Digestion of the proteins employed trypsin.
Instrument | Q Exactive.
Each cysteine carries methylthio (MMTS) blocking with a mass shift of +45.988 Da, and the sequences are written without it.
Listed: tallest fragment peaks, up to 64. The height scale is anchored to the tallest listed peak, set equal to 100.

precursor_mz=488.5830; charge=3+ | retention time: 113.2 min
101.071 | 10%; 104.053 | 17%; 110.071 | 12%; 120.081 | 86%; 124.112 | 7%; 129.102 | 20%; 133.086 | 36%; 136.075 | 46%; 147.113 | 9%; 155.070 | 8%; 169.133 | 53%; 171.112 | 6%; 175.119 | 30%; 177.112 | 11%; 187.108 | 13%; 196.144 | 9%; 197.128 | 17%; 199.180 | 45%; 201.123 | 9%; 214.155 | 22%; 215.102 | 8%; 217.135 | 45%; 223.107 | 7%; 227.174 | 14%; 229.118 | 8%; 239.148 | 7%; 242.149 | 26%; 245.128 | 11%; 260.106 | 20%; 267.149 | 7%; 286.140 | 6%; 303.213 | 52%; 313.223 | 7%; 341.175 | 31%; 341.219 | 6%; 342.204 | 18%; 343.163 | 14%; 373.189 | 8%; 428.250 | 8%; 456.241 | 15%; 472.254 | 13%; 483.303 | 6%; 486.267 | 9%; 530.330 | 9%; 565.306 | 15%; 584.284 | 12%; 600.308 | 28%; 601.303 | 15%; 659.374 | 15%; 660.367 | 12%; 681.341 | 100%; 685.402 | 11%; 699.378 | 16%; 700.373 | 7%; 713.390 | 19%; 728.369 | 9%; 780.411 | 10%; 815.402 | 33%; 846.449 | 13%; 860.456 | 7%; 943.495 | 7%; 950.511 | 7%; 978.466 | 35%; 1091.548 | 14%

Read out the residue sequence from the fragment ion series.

Neutral precursor mass: 1462.727 Da, from m/z 488.5830 at charge 3+.

We read the y series from the C-terminus, starting from water plus a proton (19.018):
y1 175.119: +156.101 = R
y2 303.213: +128.094 = K
y4 565.306: +262.093 = a gap that fits C(+45.99) + L/I, or D + F, or M + M (order open)
y5 728.369: +163.063 = Y
y6 815.402: +87.033 = S
y7 978.466: +163.064 = Y
y8 1091.548: +113.082 = L/I
The whole peptide (MH+) lies 372.19 above the last y ion, matching a gap (residues unknown)

Start at 1.007 (a proton) and follow the b series from the N-terminus:
b2 245.128: +244.121 = a gap that fits F + P, or L/I + M (order open)
b3 373.189: +128.061 = Q

Combined: {244.121}QLYSY{262.093}KR. These steps give only the mass of each gap. Each L may be isoleucine.

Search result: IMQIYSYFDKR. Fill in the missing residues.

IM weighs 244.125, for the gap of 244.121.
FD weighs 262.095, for the gap of 262.093.
Total: 1462.728 Da calculated, 1462.727 Da from the precursor.

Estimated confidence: 99%
Identified fragments: {"101.071": "imm. Q", "104.053": "imm. M", "120.081": "imm. F", "136.075": "imm. Y", "175.119": "y1", "217.135": "a2", "245.128": "b2", "303.213": "y2", "373.189": "b3", "565.306": "y4", "601.303": "y9-H2O++", "728.369": "y5", "815.402": "y6", "978.466": "y7", "1091.548": "y8"}
Likely also present: TRVENLFFPFTDAHKK (4+, m/z 488.26): y1 147.113, y4 483.303, b4 486.267, b5 600.308, y6 699.378, b6 713.390, y7 846.449, b7 860.456, y8 943.495